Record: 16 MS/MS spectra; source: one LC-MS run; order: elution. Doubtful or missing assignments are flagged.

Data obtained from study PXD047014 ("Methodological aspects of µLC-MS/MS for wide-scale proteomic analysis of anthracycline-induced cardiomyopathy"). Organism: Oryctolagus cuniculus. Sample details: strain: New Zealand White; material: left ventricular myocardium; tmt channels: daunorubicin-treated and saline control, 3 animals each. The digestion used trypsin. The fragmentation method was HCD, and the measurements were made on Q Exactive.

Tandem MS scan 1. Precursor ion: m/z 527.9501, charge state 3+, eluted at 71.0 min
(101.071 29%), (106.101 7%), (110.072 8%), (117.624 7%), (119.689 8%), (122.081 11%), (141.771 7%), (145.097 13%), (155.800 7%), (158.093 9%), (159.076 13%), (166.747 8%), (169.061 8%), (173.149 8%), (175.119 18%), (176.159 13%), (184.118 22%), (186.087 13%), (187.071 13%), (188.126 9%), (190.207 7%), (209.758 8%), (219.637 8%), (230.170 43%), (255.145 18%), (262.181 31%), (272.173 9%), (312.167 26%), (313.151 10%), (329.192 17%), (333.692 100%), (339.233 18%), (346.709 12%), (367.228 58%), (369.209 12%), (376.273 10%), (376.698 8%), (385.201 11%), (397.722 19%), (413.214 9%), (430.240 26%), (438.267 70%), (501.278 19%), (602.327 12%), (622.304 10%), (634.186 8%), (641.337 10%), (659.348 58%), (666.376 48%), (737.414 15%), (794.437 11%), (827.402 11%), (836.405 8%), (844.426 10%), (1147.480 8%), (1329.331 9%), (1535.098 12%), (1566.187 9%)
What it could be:
- [TMT6plex]-HALDAGQGTATGPR picked at isotope +1 99%
Annotation:
* 175.119 = y_1
* 272.173 = y_2
* 329.192 = y_3
* 430.240 = y_4
* 501.278 = y_5
* 602.327 = y_6
* 659.348 = y_7
* 844.426 = y_9
* 367.228 = b_1
* 184.118 = b_1++
* 438.267 = b_2
* 219.637 = b_2++
* 666.376 = b_4
* 333.692 = b_4++
* 737.414 = b_5
* 369.209 = b_5++
* 794.437 = b_6
* 397.722 = b_6++
* 158.093 = y_1-NH3
* 255.145 = y_2-NH3
* 312.167 = y_3-NH3
* 413.214 = y_4-NH3
* 641.337 = y_7-H2O
* 385.201 = y_8-H2O++
* 827.402 = y_9-NH3
* 339.233 = a_1
* 159.076 = int. GT
* 186.087 = int. GQ
* 187.071 = int. DA
* 101.071 = imm Q
* 110.072 = imm H
* 230.170 = intact tag

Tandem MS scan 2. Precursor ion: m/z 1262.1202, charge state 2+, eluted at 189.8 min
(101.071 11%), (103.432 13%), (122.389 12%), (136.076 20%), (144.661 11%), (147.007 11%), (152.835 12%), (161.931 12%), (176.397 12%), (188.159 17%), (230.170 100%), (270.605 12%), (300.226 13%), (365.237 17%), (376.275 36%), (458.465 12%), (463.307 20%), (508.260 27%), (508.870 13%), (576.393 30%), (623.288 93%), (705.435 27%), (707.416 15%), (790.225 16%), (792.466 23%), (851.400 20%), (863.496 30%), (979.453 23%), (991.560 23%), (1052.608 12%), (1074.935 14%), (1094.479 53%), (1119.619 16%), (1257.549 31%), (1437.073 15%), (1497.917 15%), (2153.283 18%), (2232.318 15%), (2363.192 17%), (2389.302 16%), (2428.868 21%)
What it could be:
- [TMT6plex]-YDDVEGAN[Deamidated]YFQQASELSK[TMT6plex] 90%
Annotation:
* 376.275 = y_1
* 463.307 = y_2
* 576.393 = y_3
* 705.435 = y_4
* 792.466 = y_5
* 863.496 = y_6
* 991.560 = y_7
* 1119.619 = y_8
* 508.260 = b_2
* 623.288 = b_3
* 851.400 = b_5
* 979.453 = b_7
* 1094.479 = b_8
* 1257.549 = b_9
* 365.237 = a_1
* 101.071 = imm Q
* 136.076 = imm Y
* 230.170 = intact tag

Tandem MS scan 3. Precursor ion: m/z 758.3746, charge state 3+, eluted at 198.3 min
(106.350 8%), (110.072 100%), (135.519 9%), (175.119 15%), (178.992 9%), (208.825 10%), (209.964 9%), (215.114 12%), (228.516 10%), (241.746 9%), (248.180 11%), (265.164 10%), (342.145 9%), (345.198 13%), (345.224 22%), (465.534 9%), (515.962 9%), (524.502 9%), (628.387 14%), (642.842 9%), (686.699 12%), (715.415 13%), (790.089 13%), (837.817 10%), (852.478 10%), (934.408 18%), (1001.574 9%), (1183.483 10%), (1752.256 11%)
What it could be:
- [TMT6plex]-N[Deamidated]ALVSHLDGTTPVC[Methylthio]EDIGR 90%
Annotation:
* 175.119 = y_1
* 345.224 = y_3
* 934.408 = y_8
* 345.198 = b_1
* 628.387 = b_4
* 715.415 = b_5
* 852.478 = b_6
* 215.114 = y_2-NH3
* 110.072 = imm H

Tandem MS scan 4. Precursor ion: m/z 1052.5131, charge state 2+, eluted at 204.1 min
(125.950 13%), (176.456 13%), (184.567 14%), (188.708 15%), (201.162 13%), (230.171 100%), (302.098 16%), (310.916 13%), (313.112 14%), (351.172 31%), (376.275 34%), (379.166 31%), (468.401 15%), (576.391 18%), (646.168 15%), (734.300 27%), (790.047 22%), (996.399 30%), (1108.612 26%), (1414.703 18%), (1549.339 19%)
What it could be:
- [TMT6plex]-C[Methylthio]PEEFN[Deamidated]GEFAQLSK[TMT6plex] 70%
- anything else 30%
Annotation:
* 376.275 = y_1
* 576.391 = y_3
* 1108.612 = y_8
* 379.166 = b_1
* 734.300 = b_4
* 996.399 = b_6
* 351.172 = a_1
* 302.098 = int. N[Deamidated]GE
* 230.171 = intact tag

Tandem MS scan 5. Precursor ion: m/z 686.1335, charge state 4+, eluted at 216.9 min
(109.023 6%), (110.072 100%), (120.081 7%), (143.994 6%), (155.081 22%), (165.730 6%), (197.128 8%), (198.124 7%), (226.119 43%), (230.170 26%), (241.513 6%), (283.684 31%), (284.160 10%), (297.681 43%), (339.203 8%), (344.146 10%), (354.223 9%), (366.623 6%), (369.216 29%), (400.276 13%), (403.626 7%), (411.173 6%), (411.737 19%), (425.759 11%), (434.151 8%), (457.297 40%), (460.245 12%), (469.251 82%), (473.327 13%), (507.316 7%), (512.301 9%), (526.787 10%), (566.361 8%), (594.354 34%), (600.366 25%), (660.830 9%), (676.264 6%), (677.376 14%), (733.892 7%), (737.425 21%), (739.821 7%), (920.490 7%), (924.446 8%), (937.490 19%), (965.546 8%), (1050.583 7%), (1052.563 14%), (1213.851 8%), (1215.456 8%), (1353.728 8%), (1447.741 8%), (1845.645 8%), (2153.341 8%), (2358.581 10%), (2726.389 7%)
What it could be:
- [TMT6plex]-AVGHLDDLPGALSTLSDLHAH[Oxidation]K[TMT6plex] 75%
- anything else 25%
Annotation:
* 600.366 = y_3
* 737.425 = y_4
* 369.216 = y_4++
* 425.759 = y_5++
* 1052.563 = y_7
* 526.787 = y_7++
* 1353.728 = y_10
* 677.376 = y_10++
* 400.276 = b_2
* 457.297 = b_3
* 594.354 = b_4
* 297.681 = b_4++
* 354.223 = b_5++
* 411.737 = b_6++
* 937.490 = b_7
* 469.251 = b_7++
* 1050.583 = b_8
* 512.301 = y_2-NH3
* 460.245 = b_7-H2O++
* 566.361 = a_4
* 155.081 = int. PG
* 226.119 = int. PGA
* 339.203 = int. LPGA
* 344.146 = int. LDD
* 110.072 = imm H
* 230.170 = intact tag

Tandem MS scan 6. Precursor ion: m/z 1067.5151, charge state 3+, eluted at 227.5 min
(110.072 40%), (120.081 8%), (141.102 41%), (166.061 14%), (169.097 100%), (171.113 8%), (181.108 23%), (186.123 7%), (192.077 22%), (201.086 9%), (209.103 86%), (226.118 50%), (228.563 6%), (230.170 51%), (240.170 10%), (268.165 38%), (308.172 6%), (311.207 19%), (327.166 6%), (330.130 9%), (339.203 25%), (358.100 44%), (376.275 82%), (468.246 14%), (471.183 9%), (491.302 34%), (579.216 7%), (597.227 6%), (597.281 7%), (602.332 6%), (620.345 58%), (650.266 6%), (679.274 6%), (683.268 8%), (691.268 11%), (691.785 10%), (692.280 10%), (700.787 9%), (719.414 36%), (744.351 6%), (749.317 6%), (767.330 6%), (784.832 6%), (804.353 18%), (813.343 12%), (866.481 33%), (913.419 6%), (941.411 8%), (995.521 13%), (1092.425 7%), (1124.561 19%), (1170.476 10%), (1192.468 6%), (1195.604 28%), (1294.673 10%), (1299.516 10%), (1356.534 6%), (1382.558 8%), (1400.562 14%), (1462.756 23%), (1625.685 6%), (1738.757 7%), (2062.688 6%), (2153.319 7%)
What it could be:
- AHC[Methylthio]IYGLHNDETPAGLPAVAEEFVEDK[TMT6plex] 99%
Annotation:
* 376.275 = y_1
* 491.302 = y_2
* 620.345 = y_3
* 719.414 = y_4
* 866.481 = y_5
* 995.521 = y_6
* 1124.561 = y_7
* 1195.604 = y_8
* 1294.673 = y_9
* 1462.756 = y_11
* 209.103 = b_2
* 358.100 = b_3
* 471.183 = b_4
* 691.268 = b_6
* 804.353 = b_7
* 941.411 = b_8
* 1170.476 = b_10
* 1299.516 = b_11
* 650.266 = b_11++
* 1400.562 = b_12
* 700.787 = b_12++
* 749.317 = b_13++
* 784.832 = b_14++
* 1625.685 = b_15
* 813.343 = b_15++
* 1738.757 = b_16
* 602.332 = y_3-H2O
* 1382.558 = b_12-H2O
* 691.785 = b_12-H2O++
* 692.280 = b_12-NH3++
* 181.108 = a_2
* 913.419 = a_8
* 141.102 = int. PA-CO
* 169.097 = int. PA
* 171.113 = int. GL
* 201.086 = int. AE
* 226.118 = int. PAG
* 268.165 = int. GLP
* 308.172 = int. GLH
* 327.166 = int. TPAG
* 330.130 = int. AEE
* 339.203 = int. PAGL
* 468.246 = int. PAVAE
* 110.072 = imm H
* 120.081 = imm F
* 230.170 = intact tag

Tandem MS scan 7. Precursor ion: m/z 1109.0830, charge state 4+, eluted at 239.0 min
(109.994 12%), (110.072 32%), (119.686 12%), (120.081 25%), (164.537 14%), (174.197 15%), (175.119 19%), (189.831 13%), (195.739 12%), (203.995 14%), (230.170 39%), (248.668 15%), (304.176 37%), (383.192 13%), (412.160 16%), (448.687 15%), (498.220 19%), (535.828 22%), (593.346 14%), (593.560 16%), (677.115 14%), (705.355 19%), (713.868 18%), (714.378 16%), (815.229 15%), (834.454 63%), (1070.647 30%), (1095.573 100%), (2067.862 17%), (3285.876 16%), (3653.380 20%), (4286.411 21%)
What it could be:
- [TMT6plex]-VYNLDFNPPHVPGIDDITGEPLIQQEDDK[TMT6plex]PEAVAAR picked at isotope +2 60%
- anything else 40%
Annotation:
* 175.119 = y_1
* 1070.647 = y_8
* 535.828 = y_8++
* 593.346 = y_9++
* 834.454 = b_5
* 1095.573 = b_7
* 713.868 = b_10++
* 705.355 = b_10-NH3++
* 383.192 = int. PGID
* 498.220 = int. PGIDD
* 110.072 = imm H
* 120.081 = imm F
* 230.170 = intact tag

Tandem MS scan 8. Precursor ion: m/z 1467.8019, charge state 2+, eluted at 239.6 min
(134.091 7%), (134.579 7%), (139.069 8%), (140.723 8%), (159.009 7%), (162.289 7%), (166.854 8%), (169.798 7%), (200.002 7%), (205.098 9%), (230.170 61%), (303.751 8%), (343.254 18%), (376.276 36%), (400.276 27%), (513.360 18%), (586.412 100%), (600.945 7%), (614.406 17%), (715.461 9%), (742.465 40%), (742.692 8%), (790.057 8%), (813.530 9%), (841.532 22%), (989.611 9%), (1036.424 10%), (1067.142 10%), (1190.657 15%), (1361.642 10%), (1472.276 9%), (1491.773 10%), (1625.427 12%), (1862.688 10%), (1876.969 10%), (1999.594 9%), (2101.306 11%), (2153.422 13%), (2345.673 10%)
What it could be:
- [TMT6plex]-LGITQVFSDNADLSGITEQEPLK[TMT6plex] picked at isotope +1 90%
Annotation:
* 376.276 = y_1
* 586.412 = y_3
* 715.461 = y_4
* 343.254 = b_1
* 400.276 = b_2
* 513.360 = b_3
* 614.406 = b_4
* 742.465 = b_5
* 841.532 = b_6
* 1190.657 = b_9
* 230.170 = intact tag

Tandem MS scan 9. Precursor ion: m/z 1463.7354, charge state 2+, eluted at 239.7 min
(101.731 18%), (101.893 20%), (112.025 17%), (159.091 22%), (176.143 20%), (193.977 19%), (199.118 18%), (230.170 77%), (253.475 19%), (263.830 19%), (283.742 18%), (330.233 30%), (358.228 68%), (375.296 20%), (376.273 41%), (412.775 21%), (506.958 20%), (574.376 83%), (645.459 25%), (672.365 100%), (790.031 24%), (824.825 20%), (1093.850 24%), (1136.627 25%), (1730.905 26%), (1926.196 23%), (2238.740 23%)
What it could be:
- [TMT6plex]-QWQPDVEWAEQYGGAVMFPTK[TMT6plex] picked at isotope +1 65%
- [TMT6plex]-QWQPDVEWAEQ[Deamidated]YGGAVMFPTK[TMT6plex] 15%
- anything else 20%
Either deamidation, or the instrument picked a heavier isotope.
Annotation under the best match:
* 376.273 = y_1
* 574.376 = y_3
* 1136.627 = y_9
* 358.228 = b_1
* 672.365 = b_3
* 330.233 = a_1
* 159.091 = imm W
* 230.170 = intact tag

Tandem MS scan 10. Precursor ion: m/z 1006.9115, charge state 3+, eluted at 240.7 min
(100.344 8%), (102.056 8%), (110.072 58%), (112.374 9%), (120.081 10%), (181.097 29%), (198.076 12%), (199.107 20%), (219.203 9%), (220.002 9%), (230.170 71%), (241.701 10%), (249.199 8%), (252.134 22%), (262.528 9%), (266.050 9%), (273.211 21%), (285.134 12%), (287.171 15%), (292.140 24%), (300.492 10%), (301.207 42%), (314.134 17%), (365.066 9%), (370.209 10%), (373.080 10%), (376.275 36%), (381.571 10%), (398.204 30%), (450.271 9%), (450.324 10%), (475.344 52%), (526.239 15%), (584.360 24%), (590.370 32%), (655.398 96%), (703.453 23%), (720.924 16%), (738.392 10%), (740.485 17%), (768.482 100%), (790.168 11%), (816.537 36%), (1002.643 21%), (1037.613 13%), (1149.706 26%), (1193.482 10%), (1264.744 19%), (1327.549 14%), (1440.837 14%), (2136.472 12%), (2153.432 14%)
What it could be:
- [TMT6plex]-APSVALPTAQVPTDPGHFSVLLDVK[TMT6plex] picked at isotope +1 99%
Annotation:
* 376.275 = y_1
* 475.344 = y_2
* 590.370 = y_3
* 703.453 = y_4
* 816.537 = y_5
* 1002.643 = y_7
* 1149.706 = y_8
* 1440.837 = y_11
* 720.924 = y_11++
* 301.207 = b_1
* 584.360 = b_4
* 655.398 = b_5
* 768.482 = b_6
* 1037.613 = b_9
* 1264.744 = b_11
* 273.211 = a_1
* 740.485 = a_6
* 181.097 = int. PT-H2O
* 199.107 = int. PT
* 285.134 = int. HF
* 292.140 = int. PGH
* 314.134 = int. PTD
* 398.204 = int. PTAQ
* 526.239 = int. PGHFS
* 110.072 = imm H
* 120.081 = imm F
* 230.170 = intact tag

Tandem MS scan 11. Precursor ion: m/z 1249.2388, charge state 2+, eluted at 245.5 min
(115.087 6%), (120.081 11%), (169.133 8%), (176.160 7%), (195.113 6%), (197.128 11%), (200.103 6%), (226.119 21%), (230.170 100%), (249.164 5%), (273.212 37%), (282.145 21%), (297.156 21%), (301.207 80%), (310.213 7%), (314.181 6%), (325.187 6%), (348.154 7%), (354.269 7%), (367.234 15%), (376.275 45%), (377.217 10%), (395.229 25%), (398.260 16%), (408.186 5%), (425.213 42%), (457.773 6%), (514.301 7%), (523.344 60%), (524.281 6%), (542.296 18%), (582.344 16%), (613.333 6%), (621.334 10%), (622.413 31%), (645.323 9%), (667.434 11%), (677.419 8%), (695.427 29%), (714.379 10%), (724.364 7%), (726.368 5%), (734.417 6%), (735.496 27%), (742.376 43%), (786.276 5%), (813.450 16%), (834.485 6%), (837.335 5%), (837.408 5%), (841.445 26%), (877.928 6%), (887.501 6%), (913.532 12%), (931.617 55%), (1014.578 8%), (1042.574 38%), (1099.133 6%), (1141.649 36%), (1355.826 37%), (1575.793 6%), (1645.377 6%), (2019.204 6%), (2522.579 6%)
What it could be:
- [TMT6plex]-APPSIFAEVPQAQPVLVFK[TMT6plex] picked at isotope +1 99%
Annotation:
* 376.275 = y_1
* 523.344 = y_2
* 622.413 = y_3
* 735.496 = y_4
* 931.617 = y_6
* 1355.826 = y_10
* 301.207 = b_1
* 398.260 = b_2
* 582.344 = b_4
* 695.427 = b_5
* 913.532 = b_7
* 1042.574 = b_8
* 1141.649 = b_9
* 677.419 = b_5-H2O
* 273.212 = a_1
* 667.434 = a_5
* 1014.578 = a_8
* 169.133 = int. VP-CO
* 195.113 = int. PP
* 197.128 = int. VP
* 200.103 = int. QA
* 226.119 = int. PQ
* 282.145 = int. PPS
* 297.156 = int. PQA
* 310.213 = int. PVL
* 325.187 = int. VPQ
* 348.154 = int. FAE
* 395.229 = int. PPSI
* 425.213 = int. PQAQ
* 542.296 = int. PPSIF
* 613.333 = int. PPSIFA
* 621.334 = int. PQAQPV
* 645.323 = int. PSIFAE
* 120.081 = imm F
* 230.170 = intact tag

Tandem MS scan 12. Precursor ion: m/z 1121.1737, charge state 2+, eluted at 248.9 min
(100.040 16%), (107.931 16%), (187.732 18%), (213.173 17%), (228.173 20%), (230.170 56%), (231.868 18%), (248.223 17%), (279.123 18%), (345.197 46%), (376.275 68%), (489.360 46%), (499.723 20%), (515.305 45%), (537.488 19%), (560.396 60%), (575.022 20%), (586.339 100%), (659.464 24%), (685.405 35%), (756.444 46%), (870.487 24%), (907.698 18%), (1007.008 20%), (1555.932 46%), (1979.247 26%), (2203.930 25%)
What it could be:
- [TMT6plex]-DVAAVAGGLVDAEALVALK[TMT6plex] picked at isotope +1 99%
Annotation:
* 376.275 = y_1
* 489.360 = y_2
* 560.396 = y_3
* 659.464 = y_4
* 1555.932 = y_14
* 345.197 = b_1
* 515.305 = b_3
* 586.339 = b_4
* 685.405 = b_5
* 756.444 = b_6
* 870.487 = b_8
* 230.170 = intact tag

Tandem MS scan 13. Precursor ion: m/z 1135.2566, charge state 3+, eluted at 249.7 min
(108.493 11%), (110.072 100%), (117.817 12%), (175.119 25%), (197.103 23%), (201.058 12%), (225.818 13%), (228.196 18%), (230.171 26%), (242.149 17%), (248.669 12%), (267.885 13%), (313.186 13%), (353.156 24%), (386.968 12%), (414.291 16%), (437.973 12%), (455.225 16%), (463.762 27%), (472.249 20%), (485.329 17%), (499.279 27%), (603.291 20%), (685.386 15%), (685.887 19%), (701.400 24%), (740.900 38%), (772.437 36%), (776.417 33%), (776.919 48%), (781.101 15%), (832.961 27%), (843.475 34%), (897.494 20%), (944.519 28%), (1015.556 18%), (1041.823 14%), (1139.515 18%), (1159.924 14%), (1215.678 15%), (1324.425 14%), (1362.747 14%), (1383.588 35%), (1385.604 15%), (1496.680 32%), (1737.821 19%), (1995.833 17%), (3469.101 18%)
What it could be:
- [TMT6plex]-LAASEAATAISHQAIQILGGMGYVSEMPAER picked at isotope +2 99%
Annotation:
* 175.119 = y_1
* 472.249 = y_4
* 603.291 = y_5
* 1383.588 = y_13
* 1496.680 = y_14
* 1737.821 = y_16
* 414.291 = b_2
* 485.329 = b_3
* 701.400 = b_5
* 772.437 = b_6
* 843.475 = b_7
* 944.519 = b_8
* 1015.556 = b_9
* 1215.678 = b_11
* 740.900 = b_13++
* 776.417 = b_14++
* 832.961 = b_15++
* 455.225 = y_4-NH3
* 242.149 = int. IQ
* 313.186 = int. QAI
* 353.156 = int. SHQ
* 110.072 = imm H
* 230.171 = intact tag
* 776.919 = b_14++ iso1

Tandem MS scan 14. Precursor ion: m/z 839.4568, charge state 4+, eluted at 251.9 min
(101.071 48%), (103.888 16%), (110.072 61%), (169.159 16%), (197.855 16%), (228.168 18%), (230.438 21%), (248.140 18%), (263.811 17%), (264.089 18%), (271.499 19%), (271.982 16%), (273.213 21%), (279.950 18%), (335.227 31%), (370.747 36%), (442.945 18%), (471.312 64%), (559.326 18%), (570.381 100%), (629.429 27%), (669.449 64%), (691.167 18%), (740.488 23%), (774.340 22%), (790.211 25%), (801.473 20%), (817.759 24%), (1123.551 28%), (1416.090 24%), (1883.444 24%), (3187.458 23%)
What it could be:
- [TMT6plex]-AVAVVAQQLLSDGEHYWEVEVGDK[TMT6plex]PR picked at isotope +1 60%
- anything else 40%
Annotation:
* 629.429 = y_3
* 801.473 = y_5
* 471.312 = b_3
* 570.381 = b_4
* 669.449 = b_5
* 740.488 = b_6
* 273.213 = a_1
* 101.071 = imm Q
* 110.072 = imm H

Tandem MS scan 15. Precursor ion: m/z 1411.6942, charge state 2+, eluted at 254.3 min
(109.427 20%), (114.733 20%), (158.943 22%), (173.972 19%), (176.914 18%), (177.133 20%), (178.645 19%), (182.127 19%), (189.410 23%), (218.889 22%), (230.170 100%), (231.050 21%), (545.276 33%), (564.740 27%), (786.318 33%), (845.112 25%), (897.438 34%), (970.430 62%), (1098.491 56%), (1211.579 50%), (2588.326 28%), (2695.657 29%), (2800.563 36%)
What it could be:
- [TMT6plex]-ADEFYDQLLPENFIAAC[Methylthio]TEK[TMT6plex] picked at isotope +1 45%
- [TMT6plex]-ADEFYDQLLPEN[Deamidated]FIAAC[Methylthio]TEK[TMT6plex] 40%
Either deamidation, or the instrument picked a heavier isotope.
Annotation under the best match:
* 897.438 = y_6
* 545.276 = b_3
* 970.430 = b_6
* 1098.491 = b_7
* 1211.579 = b_8
* 230.170 = intact tag

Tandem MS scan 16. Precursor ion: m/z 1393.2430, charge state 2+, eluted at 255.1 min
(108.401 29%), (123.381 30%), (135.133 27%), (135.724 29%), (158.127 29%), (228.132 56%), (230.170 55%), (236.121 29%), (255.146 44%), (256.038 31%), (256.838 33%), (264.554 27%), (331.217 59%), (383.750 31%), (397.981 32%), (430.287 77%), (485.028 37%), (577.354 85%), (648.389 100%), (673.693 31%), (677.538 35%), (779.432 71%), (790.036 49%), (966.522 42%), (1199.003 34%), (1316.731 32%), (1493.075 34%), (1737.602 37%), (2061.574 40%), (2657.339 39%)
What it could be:
- [TMT6plex]-TVFAMPETAIGLFPDVGGGYFLPR picked at isotope +1 60%
- anything else 40%
Annotation:
* 331.217 = b_1
* 430.287 = b_2
* 577.354 = b_3
* 648.389 = b_4
* 779.432 = b_5
* 255.146 = y_2-NH3
* 230.170 = intact tag